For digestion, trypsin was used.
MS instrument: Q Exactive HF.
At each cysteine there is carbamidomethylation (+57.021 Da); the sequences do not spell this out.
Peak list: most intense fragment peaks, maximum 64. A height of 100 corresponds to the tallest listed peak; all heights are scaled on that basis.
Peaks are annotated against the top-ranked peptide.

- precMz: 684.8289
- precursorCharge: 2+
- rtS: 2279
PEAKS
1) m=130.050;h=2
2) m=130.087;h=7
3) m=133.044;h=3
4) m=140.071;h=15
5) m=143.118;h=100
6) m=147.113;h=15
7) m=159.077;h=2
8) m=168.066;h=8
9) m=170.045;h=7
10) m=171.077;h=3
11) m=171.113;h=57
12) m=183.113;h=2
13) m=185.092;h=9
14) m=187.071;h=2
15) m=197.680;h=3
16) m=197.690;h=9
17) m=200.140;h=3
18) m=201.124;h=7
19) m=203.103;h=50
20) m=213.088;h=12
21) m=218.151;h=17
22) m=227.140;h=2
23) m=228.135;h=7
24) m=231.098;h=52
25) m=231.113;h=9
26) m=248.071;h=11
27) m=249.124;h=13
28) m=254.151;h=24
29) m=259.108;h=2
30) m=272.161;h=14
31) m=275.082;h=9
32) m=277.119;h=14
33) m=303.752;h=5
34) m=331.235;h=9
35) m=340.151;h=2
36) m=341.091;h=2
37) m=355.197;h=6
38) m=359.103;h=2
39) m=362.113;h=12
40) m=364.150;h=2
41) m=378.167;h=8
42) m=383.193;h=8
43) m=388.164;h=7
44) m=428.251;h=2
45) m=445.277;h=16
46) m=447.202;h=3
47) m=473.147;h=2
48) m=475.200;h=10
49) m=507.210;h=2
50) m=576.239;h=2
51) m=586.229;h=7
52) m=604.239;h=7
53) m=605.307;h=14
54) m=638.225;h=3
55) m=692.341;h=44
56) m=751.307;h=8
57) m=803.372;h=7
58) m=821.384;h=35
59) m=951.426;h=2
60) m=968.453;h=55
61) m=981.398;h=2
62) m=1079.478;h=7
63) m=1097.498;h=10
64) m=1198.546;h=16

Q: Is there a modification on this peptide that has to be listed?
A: Nope.

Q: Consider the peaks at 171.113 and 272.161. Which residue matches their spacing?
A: Gap 101.048: threonine (T), residue mass 101.048.

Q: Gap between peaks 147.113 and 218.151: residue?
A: The residue matching the gap of 71.038 is alanine (A), residue mass 71.037.

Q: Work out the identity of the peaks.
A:
147.113  y1 +K
218.151  y2 +A
331.235  y3 +L
445.277  y4 +N
605.307  y5 +C
692.341  y6 +S
821.384  y7 +E
968.453  y8 +F
1097.498  y9 +E
1198.546  y10 +T
171.113  b2 +AV
272.161  b3 +T
130.087  y1-NH3
200.140  y2-H2O
201.124  y2-NH3
428.251  y4-NH3
803.372  y7-H2O
951.426  y8-NH3
1079.478  y9-H2O
254.151  b3-H2O
383.193  b4-H2O
143.118  a2
203.103  internal-TE-CO
213.088  internal-TE-H2O
228.135  internal-NL
231.098  internal-TE
248.071  internal-SC
249.124  internal-EF-CO
259.108  internal-EF-H2O
275.082  internal-CN
277.119  internal-EF
362.113  internal-SCN
364.150  internal-FES
378.167  internal-TEF
388.164  internal-CNL
475.200  internal-SCNL
507.210  internal-TEFE
133.044  imm. C(cam)

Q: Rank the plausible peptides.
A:
  AVTEFESCNLAK	0.99